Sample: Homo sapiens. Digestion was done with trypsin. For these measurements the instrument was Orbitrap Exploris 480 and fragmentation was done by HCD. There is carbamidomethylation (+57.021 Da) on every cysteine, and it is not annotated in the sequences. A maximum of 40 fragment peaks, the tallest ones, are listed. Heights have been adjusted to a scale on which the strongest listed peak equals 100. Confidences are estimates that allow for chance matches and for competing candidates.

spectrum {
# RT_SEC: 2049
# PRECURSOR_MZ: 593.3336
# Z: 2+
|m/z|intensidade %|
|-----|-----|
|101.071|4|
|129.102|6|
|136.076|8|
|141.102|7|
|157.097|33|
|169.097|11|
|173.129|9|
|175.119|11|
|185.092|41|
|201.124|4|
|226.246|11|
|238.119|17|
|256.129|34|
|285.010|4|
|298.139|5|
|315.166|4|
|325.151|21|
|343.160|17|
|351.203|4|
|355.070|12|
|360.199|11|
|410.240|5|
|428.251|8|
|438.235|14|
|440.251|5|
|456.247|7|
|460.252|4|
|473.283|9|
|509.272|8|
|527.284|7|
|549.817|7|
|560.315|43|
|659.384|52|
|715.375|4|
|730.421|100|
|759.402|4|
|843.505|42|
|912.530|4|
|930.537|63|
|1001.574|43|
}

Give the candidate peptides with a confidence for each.
SPASLAVSLGQR
Posterior probability: 0.99

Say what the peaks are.
imm Q = 101.07, int(PA-CO) = 141.10, a2 = 157.10, int(PA) = 169.10, int(SL-CO) = 173.13, y1 = 175.12, b2 = 185.09, int(SL) = 201.12, b3-H2O = 238.12, b3 = 256.13, a4 = 315.17, b4-H2O = 325.15, b4 = 343.16, y3 = 360.20, a5 = 428.25, b5-H2O = 438.24, int(PASLA) = 440.25, b5 = 456.25, y4 = 473.28, b6-H2O = 509.27, b6 = 527.28, y11++ = 549.82, y5 = 560.32, y6 = 659.38, y7 = 730.42, y8 = 843.51, y9-H2O = 912.53, y9 = 930.54, y10 = 1001.57